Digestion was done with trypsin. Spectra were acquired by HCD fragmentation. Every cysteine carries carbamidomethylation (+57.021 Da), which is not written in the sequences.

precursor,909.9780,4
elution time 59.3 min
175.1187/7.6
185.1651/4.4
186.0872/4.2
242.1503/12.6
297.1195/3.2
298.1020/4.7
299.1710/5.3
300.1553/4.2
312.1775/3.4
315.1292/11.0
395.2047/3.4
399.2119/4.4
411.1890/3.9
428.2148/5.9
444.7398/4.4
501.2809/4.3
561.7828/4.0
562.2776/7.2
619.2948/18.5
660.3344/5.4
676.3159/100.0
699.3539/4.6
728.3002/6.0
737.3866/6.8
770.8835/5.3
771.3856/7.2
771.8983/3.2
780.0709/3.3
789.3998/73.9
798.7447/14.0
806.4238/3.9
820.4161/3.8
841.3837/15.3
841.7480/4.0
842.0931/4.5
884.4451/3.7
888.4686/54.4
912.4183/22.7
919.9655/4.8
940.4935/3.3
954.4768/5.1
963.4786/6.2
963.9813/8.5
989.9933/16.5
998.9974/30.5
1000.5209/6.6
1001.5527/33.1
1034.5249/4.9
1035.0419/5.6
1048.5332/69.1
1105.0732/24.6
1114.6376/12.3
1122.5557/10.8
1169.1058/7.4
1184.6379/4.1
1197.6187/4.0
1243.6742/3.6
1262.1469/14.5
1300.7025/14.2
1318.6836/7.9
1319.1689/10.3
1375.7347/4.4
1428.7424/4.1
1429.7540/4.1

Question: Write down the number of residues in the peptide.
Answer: 35 amino acid residues.

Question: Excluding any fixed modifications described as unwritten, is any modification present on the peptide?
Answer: None to report.

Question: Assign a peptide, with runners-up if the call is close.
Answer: TDSWTHLAPLPSPHVGAASAVLQGELLVLGGYSHR (high)

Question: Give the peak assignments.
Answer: y1 at 175.1187 | int(QG) at 186.0872 | int(LQ) at 242.1503 | int(QGE-H2O) at 297.1195 | int(LQG) at 299.1710 | int(GEL) at 300.1553 | y2 at 312.1775 | int(QGE) at 315.1292 | y7 2+ at 395.2047 | y3 at 399.2119 | int(LQGE) at 428.2148 | y8 2+ at 444.7398 | y9 2+ at 501.2809 | b10 2+ at 561.7828 | y4 at 562.2776 | y5 at 619.2948 | y6 at 676.3159 | b21 3+ at 699.3539 | b6 at 728.3002 | b14 2+ at 770.8835 | y7-H2O at 771.3856 | y7 at 789.3998 | b24 3+ at 798.7447 | b15 2+ at 820.4161 | b7 at 841.3837 | b17 2+ at 884.4451 | y8 at 888.4686 | b8 at 912.4183 | b18 2+ at 919.9655 | b19-H2O 2+ at 954.4768 | b19 2+ at 963.4786 | b19 2+ iso1 at 963.9813 | b20-H2O 2+ at 989.9933 | b20 2+ at 998.9974 | y9 at 1001.5527 | b21 2+ at 1048.5332 | b22 2+ at 1105.0732 | y10 at 1114.6376 | b10 at 1122.5557 | b23 2+ at 1169.1058 | b24 2+ at 1197.6187 | y11 at 1243.6742 | b25 2+ at 1262.1469 | y12 at 1300.7025 | b26 2+ at 1318.6836